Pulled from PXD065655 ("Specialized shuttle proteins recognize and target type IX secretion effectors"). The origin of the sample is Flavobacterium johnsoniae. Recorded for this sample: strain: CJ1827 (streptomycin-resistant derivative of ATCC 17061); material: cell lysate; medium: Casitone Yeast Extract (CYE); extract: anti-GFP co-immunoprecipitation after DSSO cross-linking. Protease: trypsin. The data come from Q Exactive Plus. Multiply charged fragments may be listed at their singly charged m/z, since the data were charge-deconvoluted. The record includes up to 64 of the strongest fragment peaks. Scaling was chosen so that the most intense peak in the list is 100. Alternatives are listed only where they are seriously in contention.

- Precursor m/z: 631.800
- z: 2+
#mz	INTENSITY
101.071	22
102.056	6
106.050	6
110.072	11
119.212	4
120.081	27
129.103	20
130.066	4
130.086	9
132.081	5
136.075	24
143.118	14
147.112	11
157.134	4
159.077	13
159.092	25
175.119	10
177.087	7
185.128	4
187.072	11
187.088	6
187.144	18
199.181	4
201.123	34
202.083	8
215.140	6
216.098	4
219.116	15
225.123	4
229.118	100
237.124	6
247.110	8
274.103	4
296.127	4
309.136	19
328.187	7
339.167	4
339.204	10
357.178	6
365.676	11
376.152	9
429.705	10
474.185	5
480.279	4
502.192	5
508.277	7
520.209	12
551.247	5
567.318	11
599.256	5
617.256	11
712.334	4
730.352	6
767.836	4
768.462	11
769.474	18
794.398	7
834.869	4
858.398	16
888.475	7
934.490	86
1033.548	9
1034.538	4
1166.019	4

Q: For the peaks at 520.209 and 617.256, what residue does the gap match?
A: The residue matching the gap of 97.047 is proline (P), residue mass 97.053.

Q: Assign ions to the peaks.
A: y1 +S (106.050) | y2 +A (177.087) | b2 +M[Oxidation]V (247.110) | b3 +E (376.152) | b5 +GS (520.209) | b6 +P (617.256) | b7 +L (730.352) | b8 +Q (858.398) | y2-18 (159.077) | y3-18 (274.103) | b5-18 (502.192) | b6-18 (599.256) | b7-18 (712.334) | b8-64 (794.398) | a2 (219.116) | Imm-Q (101.071) | Imm-E (102.056)

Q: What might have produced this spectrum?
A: M[Oxidation]VEGSPLQLDAS
Conf.: 0.99

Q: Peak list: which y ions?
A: y1 and y2.

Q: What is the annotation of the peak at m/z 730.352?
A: The peak at m/z 730.352 belongs to b7, i.e. the first 7 residues (MVEGSPL), charge 1+.

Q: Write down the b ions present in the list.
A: b2, b3, b5, b6, b7 and b8.

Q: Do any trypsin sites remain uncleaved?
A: No missed cleavages.